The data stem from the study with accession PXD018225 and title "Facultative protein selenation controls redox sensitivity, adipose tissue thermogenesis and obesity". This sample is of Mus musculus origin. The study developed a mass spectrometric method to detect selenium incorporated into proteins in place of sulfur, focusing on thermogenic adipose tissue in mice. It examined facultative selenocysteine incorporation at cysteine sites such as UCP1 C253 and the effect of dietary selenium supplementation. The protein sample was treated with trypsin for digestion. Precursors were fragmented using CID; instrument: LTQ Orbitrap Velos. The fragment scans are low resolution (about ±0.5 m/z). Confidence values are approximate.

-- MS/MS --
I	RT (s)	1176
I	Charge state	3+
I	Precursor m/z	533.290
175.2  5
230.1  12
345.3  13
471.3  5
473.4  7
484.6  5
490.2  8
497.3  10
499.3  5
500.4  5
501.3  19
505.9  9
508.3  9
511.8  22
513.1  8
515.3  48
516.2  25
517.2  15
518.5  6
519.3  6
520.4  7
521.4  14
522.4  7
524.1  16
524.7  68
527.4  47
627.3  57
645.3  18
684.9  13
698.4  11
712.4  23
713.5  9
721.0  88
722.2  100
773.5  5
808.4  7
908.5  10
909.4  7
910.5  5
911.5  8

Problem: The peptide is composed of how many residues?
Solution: 10 residues.

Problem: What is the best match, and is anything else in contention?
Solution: [TMT6plex]-DGWGYGSNK[TMT6plex]R
Probability correct: 0.98

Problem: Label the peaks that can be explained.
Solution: y(1) at 175.2; y(7)^2+ at 505.9; y(9)^2+ at 627.3; b(1) at 345.3; b(4) at 645.3; b(5) at 808.4; b(9)^2+ at 712.4; y(2)-17 at 515.3; y(5)-17 at 773.5; b(8)-18^2+ at 524.7; prec-18^3+ at 527.4